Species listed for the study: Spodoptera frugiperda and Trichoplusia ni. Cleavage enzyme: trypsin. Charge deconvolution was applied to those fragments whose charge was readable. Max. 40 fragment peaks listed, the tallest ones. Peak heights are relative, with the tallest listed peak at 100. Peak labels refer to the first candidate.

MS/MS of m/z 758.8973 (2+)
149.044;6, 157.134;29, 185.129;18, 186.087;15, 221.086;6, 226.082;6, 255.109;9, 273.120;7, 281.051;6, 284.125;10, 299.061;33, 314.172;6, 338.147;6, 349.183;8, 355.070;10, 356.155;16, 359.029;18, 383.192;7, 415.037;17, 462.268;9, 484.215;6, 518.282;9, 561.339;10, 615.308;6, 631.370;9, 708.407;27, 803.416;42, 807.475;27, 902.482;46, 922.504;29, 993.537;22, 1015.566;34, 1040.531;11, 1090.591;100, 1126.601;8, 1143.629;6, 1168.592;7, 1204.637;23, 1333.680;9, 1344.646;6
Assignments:
518.282	y4
631.370	y5
803.416	y7
902.482	y8
1015.566	y9
1143.629	y10
186.087	b2
273.120	b3
615.308	b6
1126.601	y10-17
255.109	b3-18
356.155	b4-18
484.215	b5-18
Peptide call: [+43.0058]-AASTQIVGDIEELK (prob. 85%); alternatively anything else (prob. 15%)
Chemical formula: C64H109N17O25 | Calculated monoisotopic mass: 1515.7781 Da | Precursor mass error: +1.3 ppm | Matched intensity: 31% | Bonds covered: 8 of 13 | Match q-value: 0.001 | Species: Trichoplusia ni | Stretches of unproven order: A1-A2, G8-D9, E11-K14